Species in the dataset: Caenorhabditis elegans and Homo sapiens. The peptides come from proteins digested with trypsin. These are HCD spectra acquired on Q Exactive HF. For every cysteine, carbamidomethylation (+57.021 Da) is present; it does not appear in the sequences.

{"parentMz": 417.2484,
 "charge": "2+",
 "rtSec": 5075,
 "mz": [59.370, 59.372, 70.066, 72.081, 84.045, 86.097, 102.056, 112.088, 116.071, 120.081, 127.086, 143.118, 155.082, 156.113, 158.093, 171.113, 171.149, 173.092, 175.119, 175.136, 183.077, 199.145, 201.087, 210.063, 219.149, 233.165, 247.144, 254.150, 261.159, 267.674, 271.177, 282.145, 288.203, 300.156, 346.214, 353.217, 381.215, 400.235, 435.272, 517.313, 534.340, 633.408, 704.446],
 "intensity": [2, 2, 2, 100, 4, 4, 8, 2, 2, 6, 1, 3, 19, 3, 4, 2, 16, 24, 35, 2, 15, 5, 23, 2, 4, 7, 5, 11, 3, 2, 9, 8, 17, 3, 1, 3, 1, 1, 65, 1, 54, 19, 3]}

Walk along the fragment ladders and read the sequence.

Precursor record: m/z 417.2484 | charge 2+ | neutral mass 832.482 Da.

y-ion ladder, read starting at the C-terminus, from H2O plus a proton (19.018):
y1 175.119: +156.101 = R
y2 288.203: +113.084 = L/I
y3 435.272: +147.069 = F
y4 534.340: +99.068 = V
y5 633.408: +99.068 = V
y6 704.446: +71.038 = A
How far from the last y ion to MH+? 129.04 = E

We read the b series from the N-terminus, starting from a proton (1.007):
b2 201.087: +200.080 = a gap that may be A + E (this step gives no order)
b3 300.156: +99.069 = V

Peptide matched to the spectrum: EAVVFLR, computed mass 832.481 Da. The masses do not tell L from I, so that choice is not read from the ladders.

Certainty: confident
Peaks accounted for: 72.081: immonium V | 435.272: y3 | 534.340: y4 | 175.119: y1 | 173.092: a2 | 201.087: b2 | 633.408: y5 | 288.203: y2 | 171.149: VV-CO internal | 183.077: b2-H2O | 271.177: y2-NH3 | 102.056: a1 | 282.145: b3-H2O | 233.165: FL-CO internal | 120.081: immonium F | 247.144: VF internal | 199.145: VV internal | 84.045: immonium E-H2O | 219.149: VF-CO internal | 158.093: y1-NH3 | 86.097: immonium L/I | 261.159: FL internal | 143.118: AV-CO internal | 300.156: b3 | 704.446: y6 | 171.113: AV internal | 112.088: immonium R-NH3 | 267.674: y4 2+ | 346.214: VVF internal | 517.313: y4-NH3 | 381.215: b4-H2O